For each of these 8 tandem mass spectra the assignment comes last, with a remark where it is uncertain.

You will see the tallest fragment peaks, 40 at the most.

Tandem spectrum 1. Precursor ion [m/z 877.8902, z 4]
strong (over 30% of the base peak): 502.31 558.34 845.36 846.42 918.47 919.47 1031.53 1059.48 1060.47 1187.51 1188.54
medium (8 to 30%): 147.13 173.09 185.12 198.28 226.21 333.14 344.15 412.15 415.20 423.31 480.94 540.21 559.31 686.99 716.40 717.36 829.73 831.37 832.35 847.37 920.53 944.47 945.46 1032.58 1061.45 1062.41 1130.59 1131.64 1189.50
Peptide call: unidentified
Neutral mass: 3507.532 Da

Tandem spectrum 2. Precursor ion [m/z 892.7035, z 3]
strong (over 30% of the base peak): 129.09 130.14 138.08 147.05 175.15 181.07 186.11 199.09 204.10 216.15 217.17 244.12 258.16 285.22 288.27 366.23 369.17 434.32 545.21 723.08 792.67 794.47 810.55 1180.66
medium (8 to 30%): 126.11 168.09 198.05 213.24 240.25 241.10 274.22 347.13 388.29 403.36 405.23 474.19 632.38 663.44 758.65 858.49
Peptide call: no reliable match
Neutral mass: 2675.089 Da

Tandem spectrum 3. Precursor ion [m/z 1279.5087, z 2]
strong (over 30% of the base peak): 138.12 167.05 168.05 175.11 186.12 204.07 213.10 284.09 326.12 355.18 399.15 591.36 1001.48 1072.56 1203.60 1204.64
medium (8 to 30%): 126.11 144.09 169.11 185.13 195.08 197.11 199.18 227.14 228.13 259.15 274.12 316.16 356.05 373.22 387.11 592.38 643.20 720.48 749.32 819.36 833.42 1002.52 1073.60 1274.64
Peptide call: unidentified
Neutral mass: 2557.003 Da

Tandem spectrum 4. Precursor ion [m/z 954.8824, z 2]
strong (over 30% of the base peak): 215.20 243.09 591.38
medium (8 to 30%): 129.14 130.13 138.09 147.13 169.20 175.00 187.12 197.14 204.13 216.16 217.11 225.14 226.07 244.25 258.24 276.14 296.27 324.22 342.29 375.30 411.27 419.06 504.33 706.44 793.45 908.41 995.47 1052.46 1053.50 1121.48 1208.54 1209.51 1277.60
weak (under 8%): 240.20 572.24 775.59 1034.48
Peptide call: ELVSSSSS[Phospho]GSDSDSEVEK, probability 0.35; or ELVSS[Phospho]SSSGSDSDSEVEK, probability 0.20; or ELVSSSS[Phospho]SGSDSDSEVEK, probability 0.20; or ELVS[Phospho]SSSSGSDSDSEVEK, probability 0.15
Neutral mass: 1907.750 Da
Matched peaks (top candidate):
- y1, 147.13
- y2, 276.14
- y3, 375.30
- y4, 504.33
- y5, 591.38
- y6, 706.44
- y7, 793.45
- y8, 908.41
- y9, 995.47
- y10, 1052.46
- b2, 243.09
- b3, 342.29
- y1-H2O, 129.14
- y2-H2O, 258.24
- y10-H2O, 1034.48
- y11-H3PO4, 1121.48
- y12-H3PO4, 1208.54
- b2-H2O, 225.14
- b3-H2O, 324.22
- b4-H2O, 411.27
- a2, 215.20
- y12-H3PO4 13C, 1209.51

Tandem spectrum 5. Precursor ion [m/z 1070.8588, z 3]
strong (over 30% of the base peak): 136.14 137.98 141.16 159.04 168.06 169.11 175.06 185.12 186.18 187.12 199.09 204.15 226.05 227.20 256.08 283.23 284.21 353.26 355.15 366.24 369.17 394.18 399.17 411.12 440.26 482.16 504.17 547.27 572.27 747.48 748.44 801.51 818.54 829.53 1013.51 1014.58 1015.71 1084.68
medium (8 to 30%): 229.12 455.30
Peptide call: no peptide assigned
Neutral mass: 3209.555 Da

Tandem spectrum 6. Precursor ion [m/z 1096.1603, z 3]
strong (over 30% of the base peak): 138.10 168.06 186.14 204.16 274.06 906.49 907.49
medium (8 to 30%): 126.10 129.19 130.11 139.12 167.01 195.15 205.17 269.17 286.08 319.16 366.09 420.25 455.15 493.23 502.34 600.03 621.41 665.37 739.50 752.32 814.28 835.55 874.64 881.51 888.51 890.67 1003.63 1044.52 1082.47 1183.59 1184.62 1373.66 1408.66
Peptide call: none found
Neutral mass: 3285.459 Da

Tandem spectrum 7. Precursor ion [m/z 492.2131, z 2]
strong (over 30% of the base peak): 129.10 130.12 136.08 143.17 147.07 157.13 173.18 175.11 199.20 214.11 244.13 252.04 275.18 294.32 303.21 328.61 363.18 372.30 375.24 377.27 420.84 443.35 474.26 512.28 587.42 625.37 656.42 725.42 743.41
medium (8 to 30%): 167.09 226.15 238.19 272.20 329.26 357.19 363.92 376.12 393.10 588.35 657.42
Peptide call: AASS[Phospho]PDSLR, probability 0.95
Modifications: phosphorylation on S4 | Precursor mass error: -0.5 ppm | Neutral mass: 982.412 Da
Matched peaks:
- y1, 175.11
- y3, 375.24
- y5, 587.42
- y5(2+), 294.32
- b2, 143.17
- y1-H2O, 157.13
- y3-H2O, 357.19
- y6-H3PO4, 656.42
- y7-H3PO4, 743.41
- prec-H3PO4(2+), 443.35
- y5 13C, 588.35

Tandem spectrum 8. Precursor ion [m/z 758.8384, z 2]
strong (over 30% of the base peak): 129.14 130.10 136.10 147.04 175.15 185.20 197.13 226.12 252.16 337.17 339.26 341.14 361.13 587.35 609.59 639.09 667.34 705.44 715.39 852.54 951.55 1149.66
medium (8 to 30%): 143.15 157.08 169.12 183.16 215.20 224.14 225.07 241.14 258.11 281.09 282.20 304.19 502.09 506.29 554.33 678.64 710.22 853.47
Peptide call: VTS[Phospho]PTVFSQEGER, probability 0.70; or VT[Phospho]SPTVFSQEGER, probability 0.25
Neutral mass: 1515.662 Da
Matched peaks (top candidate):
- y1, 175.15
- y2, 304.19
- y3, 361.13
- y6, 705.44
- y7, 852.54
- y8, 951.55
- y10, 1149.66
- y1-H2O, 157.08
- b2-H2O, 183.16
- prec-H3PO4(2+), 710.22
- y7 13C, 853.47

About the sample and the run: Material from Mus musculus was analysed. What were the spectra measured on? Orbitrap Fusion Lumos. Fragments were measured at unit resolution, so match them within 0.5 m/z.